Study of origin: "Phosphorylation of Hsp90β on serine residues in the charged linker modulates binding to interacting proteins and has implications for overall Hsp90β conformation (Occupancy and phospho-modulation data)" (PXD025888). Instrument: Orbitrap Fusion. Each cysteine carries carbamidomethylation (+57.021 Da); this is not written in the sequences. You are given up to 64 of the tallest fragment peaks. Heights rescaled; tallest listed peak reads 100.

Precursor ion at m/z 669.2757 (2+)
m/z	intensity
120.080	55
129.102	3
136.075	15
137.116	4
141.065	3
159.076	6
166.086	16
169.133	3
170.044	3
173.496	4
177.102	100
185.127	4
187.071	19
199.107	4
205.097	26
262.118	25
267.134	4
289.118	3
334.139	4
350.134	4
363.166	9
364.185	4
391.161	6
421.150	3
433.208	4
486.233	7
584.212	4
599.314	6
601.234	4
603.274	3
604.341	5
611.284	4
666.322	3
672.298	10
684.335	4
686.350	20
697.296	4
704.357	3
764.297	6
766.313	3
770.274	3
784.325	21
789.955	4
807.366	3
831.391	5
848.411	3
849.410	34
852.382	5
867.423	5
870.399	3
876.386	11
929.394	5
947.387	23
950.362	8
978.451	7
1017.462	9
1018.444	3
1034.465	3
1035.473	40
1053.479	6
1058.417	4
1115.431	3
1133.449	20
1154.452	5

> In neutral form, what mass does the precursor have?
Taking the proton mass 1.00728 off the m/z and then multiplying by 2 gives 1336.537 Da.

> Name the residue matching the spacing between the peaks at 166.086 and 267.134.
Observed 101.048, residue mass 101.048, matched to threonine (T).

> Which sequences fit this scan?
GFGEYSR[Label:13C(6)15N(4)]S[Phospho]PTF, very high

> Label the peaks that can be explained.
y(1) +F (166.086); y(2) +T (267.134); y(3) +P (364.185); y(5) +R[Label:13C(6)15N(4)]S[Phospho] (697.296); y(6) +S (784.325); y(7) +Y (947.387); y(9) +GE (1133.449); b(2) +GF (205.097); b(3) +G (262.118); b(4) +E (391.161); b(7) +YSR[Label:13C(6)15N(4)] (807.366); y(4)-H3PO4 (433.208); y(5)-H3PO4 (599.314); y(6)-H3PO4 (686.350); y(6)-H2O (766.313); y(7)-H3PO4 (849.410); y(8)-H3PO4 (978.451); y(8)-H2O (1058.417); y(9)-H3PO4 (1035.473); b(8)-H3PO4 (876.386); b(10)-H2O (1154.452); a(2) (177.102); a(4) (363.166); internal GE-CO (159.076); internal GE (187.071); internal PT (199.107); internal FGE (334.139); internal GEY (350.134); internal SR[Label:13C(6)15N(4)]S[Phospho] (421.150); internal YSR[Label:13C(6)15N(4)]S[Phospho] (584.212); imm F (120.080); imm Y (136.075)

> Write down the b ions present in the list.
b2, b3, b4 and b7.